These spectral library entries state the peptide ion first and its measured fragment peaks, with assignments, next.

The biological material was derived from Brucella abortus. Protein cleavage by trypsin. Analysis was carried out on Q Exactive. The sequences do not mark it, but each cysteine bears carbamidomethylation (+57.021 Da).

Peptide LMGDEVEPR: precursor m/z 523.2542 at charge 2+
124.113 / 75
147.114 / 16
157.098 / 12
169.134 / 788
175.120 / 51 [y1]
185.092 / 12
211.558 / 37
217.137 / 495 [a2]
245.132 / 101 [b2]
255.146 / 109 [y2-NH3]
272.172 / 447 [y2]
302.100 / 20 [int(GDE)]
304.096 / 20 [int(MGD)]
366.180 / 15
374.181 / 16
401.203 / 56
466.221 / 19
500.283 / 125 [y4]
557.308 / 14
629.327 / 289 [y5]
744.363 / 86
747.352 / 23
783.361 / 19 [y7-H2O]
801.376 / 999 [y7]
834.377 / 24
932.415 / 277 [y8]
942.414 / 14
Confidence: confident, 99%

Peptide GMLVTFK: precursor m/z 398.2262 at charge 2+
120.081 / 198 [immonium F]
129.103 / 299 [y1-H2O]
130.087 / 149 [y1-NH3]
147.113 / 462 [y1]
161.075 / 771 [a2]
175.119 / 48
185.166 / 295 [int(LV-CO)]
189.070 / 375 [b2]
213.160 / 231 [int(LV)]
217.136 / 67
221.129 / 237 [int(TF-CO)]
249.123 / 72 [int(TF)]
276.172 / 49 [y2-H2O]
294.182 / 696 [y2]
296.198 / 140 [int(LVT-H2O)]
302.154 / 61 [b3]
314.207 / 212 [int(LVT)]
330.180 / 56
395.230 / 868 [y3]
476.289 / 121 [y4-H2O]
494.299 / 591 [y4]
607.382 / 999 [y5]
608.378 / 226
653.736 / 39
Confidence: confident, 99%